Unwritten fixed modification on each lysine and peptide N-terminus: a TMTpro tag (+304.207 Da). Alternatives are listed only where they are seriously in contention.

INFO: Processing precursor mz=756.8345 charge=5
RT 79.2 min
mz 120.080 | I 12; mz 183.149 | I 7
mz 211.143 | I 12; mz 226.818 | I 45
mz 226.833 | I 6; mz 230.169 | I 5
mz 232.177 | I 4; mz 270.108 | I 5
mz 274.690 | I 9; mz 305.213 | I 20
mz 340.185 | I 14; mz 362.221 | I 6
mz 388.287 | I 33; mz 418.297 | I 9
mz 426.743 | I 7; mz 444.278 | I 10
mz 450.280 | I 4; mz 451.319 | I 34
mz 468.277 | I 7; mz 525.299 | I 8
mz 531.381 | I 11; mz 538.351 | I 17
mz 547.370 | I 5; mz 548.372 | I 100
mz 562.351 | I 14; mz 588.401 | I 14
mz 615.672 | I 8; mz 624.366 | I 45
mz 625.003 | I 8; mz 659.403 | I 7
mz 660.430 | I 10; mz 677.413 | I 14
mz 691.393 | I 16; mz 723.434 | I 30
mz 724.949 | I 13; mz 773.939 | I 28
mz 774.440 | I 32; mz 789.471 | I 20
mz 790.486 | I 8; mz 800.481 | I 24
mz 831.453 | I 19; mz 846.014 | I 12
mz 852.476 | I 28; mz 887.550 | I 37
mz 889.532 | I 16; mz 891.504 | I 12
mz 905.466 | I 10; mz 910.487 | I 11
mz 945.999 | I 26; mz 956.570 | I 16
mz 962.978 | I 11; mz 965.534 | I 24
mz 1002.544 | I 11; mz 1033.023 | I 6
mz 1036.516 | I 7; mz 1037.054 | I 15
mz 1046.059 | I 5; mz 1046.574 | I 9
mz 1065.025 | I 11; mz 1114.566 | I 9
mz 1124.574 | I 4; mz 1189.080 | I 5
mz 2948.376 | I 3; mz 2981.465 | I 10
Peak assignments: [(451.319, "y1 +K"), (548.372, "y2 +P"), (274.690, "y2++"), (677.413, "y3 +E"), (887.550, "y5 +PL"), (444.278, "y5++"), (660.430, "y6++ +K"), (724.949, "y7++ +E"), (789.471, "y8++ +E"), (846.014, "y9++ +L"), (889.532, "y10++ +S"), (468.277, "b1 +Y"), (525.299, "b2 +G"), (624.366, "b3 +V"), (723.434, "b4 +V"), (852.476, "b5 +E"), (1114.566, "b7 +FD"), (773.939, "b8++ +K"), (659.403, "y3-H2O"), (1037.054, "b14-NH3++"), (183.149, "int. PL-CO"), (211.143, "int. PL"), (340.185, "int. PLE"), (562.351, "int. EK"), (691.393, "int. EEK"), (120.080, "imm F"), (305.213, "tag ion"), (774.440, "b8++ 13C")]
Candidates, best first:
* YGVVEFDKNGTAISLEEKPLEPK - high
Chemical formula: C148[13C]28H283N31[15N]8O50
Monoisotopic mass: 3779.1503 Da
Precursor error: -3.8 ppm
Matched intensity: 58%
Observed mass: 3779.136 Da

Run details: The proteins underwent trypsin digestion. Data were collected on Orbitrap Fusion Lumos.